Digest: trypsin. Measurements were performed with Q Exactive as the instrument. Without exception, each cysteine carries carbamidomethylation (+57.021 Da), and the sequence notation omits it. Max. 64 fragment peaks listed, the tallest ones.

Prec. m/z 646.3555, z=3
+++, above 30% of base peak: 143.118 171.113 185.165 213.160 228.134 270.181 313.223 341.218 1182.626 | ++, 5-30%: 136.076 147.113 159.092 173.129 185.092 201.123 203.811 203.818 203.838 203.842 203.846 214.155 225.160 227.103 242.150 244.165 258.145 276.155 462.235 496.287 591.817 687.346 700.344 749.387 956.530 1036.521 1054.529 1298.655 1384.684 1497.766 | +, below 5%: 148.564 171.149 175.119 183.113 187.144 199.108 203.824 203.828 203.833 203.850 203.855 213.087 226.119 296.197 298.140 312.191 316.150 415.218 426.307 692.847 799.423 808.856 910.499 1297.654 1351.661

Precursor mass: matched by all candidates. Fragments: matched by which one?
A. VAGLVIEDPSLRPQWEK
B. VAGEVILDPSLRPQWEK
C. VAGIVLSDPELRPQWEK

C fits best.

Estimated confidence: very strong
Explained peaks:
143.118	a2
228.134	b3
171.113	b2
1182.626	y9
313.223	a4
185.165	int IV-CO
213.160	int IV
341.218	b4
270.181	int GIV
147.113	y1
242.150	int AGI
591.817	y9++
159.092	imm(W)
1384.684	y11
687.346	y5
956.530	y7
258.145	y2-H2O
276.155	y2
227.103	int PE
173.129	int LS-CO
462.235	y3
201.123	int LS
749.387	y12++
496.287	int PELR
1497.766	y12
185.092	int DP-CO
213.087	int DP
226.119	int PQ
199.108	int PE-CO
1297.654	y10
316.150	int LSD
183.113	int LS-H2O
692.847	y11++
298.140	int LSD-H2O
415.218	int VLSD